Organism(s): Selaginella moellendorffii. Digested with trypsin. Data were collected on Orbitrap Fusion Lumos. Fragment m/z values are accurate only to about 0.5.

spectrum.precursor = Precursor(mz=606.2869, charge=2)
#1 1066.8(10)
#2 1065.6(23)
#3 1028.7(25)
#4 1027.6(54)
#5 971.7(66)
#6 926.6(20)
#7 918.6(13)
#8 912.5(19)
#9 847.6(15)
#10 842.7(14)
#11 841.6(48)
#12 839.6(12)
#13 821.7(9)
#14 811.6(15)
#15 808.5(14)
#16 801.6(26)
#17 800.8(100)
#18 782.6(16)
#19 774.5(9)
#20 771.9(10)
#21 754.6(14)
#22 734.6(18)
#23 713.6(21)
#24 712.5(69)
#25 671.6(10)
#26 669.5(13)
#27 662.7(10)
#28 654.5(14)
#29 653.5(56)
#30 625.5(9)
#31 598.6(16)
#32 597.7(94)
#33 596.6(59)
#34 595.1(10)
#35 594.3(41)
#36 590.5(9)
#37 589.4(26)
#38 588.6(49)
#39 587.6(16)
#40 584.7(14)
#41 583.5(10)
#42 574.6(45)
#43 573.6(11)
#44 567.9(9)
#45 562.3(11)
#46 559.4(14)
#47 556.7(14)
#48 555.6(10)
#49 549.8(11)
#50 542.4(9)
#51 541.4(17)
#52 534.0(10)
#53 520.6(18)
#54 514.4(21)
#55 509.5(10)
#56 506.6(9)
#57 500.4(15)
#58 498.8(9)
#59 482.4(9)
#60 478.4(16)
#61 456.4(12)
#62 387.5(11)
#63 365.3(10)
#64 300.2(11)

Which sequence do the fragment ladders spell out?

The neutral mass of the precursor (m/z 606.2869, 2+) is 1210.559 Da.

y series, read from the C-terminus, starting from water plus a proton (19.018):
y? 365.3: +346.3 = a gap, not read here
y? 478.4: +113.1 = L/I
y? 625.5: +147.1 = possibly F, or M(+15.99)
y? 712.5: +87.0 = S
y? 841.6: +129.1 = E
y? 912.5: +70.9 = A
y? 1027.6: +115.1 = D
How far from the last y ion to MH+? 184.0 = possibly A + L/I, or P + S

b ladder (N-terminus first), start = proton (1.007):
b? 300.2: +299.2 = possibly L/I + W
b? 500.4: +200.2 = possibly A + E, or C + P, or L/I + S, or T + V
b? 734.6: +234.2 = a gap, not read here
b? 847.6: +113.0 = L/I
b? 918.6: +71.0 = A
b? 1065.6: +147.0 = possibly F, or M(+15.99)
Mass difference, last b ion to MH+ minus H2O: 128.0 = K/Q

These singly charged ions give only part of the sequence: {184.0}DAES{147.1}LA{147.0}(K/Q). Each L may be isoleucine.

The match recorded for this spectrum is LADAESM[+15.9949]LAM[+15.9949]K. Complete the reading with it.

The gap of 184.0 is LA, calculated 184.121.
The gap of 147.1 is M[+15.9949], calculated 147.035.
The gap of 147.0 is M[+15.9949], calculated 147.035.
Calculated mass 1210.557 Da; observed 1210.559 Da.

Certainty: almost certain, 99%
Explained peaks:
365.3,y3
478.4,y4
625.5,y5
712.5,y6
841.6,y7
912.5,y8
1027.6,y9
514.4,y9++
300.2,b3
500.4,b5
734.6,b7
847.6,b8
918.6,b9
1065.6,b10
482.4,b5-H2O
597.7,p-H2O++
713.6,y6 isotope
842.7,y7 isotope
1028.7,y9 isotope
1066.8,b10 isotope